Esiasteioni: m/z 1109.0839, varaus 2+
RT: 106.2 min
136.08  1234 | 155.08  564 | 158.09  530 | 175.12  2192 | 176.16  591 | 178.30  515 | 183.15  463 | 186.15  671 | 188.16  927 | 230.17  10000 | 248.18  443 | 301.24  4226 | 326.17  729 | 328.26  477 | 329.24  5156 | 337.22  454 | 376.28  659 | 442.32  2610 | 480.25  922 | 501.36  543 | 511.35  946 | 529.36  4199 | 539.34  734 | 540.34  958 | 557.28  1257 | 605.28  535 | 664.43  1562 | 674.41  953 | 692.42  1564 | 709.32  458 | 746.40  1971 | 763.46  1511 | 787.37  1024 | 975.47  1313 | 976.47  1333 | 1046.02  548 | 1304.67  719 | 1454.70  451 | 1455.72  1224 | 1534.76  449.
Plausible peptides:
  (tmt)-VLSYAPGPLDNDMQQLAR - 90%
PTMs: a TMT 6/10/11-plex tag on the N-terminus | Monoisotopic mass: 2216.1462 Da | Precursor error: +3.2 ppm | Backbone bonds with an ion: 8 of 17 | Precursor neutral mass: 2216.153 Da
Ion assignments:
mz,ion
136.08,immonium Y
155.08,int(PG)
158.09,y1-NH3
175.12,y1
230.17,whole tag
301.24,a1
326.17,int(PLD)
329.24,b1
442.32,b2
480.25,int(PGPLD)
501.36,a3
511.35,b3-H2O
529.36,b3
664.43,a4
674.41,b4-H2O
692.42,b4
746.40,y6
763.46,b5
975.47,y8
976.47,y8 M+1
1454.70,y13

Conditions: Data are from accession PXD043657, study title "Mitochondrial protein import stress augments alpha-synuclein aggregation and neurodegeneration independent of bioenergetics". Sample source (organism): Mus musculus. Recorded for this sample: material: spinal cord, Triton X-100 insoluble fraction; extract: 0.5% Triton X-100 insoluble fraction. Proteins were subjected to digestion with trypsin. Data acquired on Orbitrap Fusion Lumos.